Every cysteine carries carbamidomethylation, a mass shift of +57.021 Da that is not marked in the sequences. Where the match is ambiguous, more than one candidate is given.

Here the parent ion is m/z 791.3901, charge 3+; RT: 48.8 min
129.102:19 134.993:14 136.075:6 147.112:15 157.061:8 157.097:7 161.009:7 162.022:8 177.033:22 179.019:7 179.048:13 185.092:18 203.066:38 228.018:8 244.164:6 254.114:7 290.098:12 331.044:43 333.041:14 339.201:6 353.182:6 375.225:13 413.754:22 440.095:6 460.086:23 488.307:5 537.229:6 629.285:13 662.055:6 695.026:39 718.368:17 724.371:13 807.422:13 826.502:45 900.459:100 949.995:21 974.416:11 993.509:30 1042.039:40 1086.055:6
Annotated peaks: 129.102 -> y1-H2O; 147.112 -> y1; 157.097 -> internal-VG; 185.092 -> internal-SP; 203.066 -> b2; 290.098 -> b3; 339.201 -> internal-PAAV; 375.225 -> y3; 413.754 -> y8++; 488.307 -> y4; 695.026 -> y20+++; 807.422 -> y15++; 826.502 -> y8; 900.459 -> y17++; 949.995 -> y18++; 993.509 -> y19++; 1042.039 -> y20++
Matches:
#1 SDSPSVGETERNSAEPAAVIVEK - high, 90%
Formula: C98H162N28O40
Monoisotopic mass: 2371.1503 Da
Bonds covered: 10 of 22
Precursor neutral mass: 2371.148 Da
Stretches of unproven order: S1-D2, G7-E8, T9-E15, P16-V19, V21-E22

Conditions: The sample material stems from Homo sapiens. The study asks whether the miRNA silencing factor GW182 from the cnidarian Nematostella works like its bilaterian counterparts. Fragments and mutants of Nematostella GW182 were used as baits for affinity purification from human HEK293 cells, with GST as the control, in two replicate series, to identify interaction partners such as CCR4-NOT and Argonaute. Sample details: strain: HEK293; material: cells; method: affinity purification LC-MS/MS, Q Exactive. The digest was prepared with trypsin. Method used for fragmentation: HCD.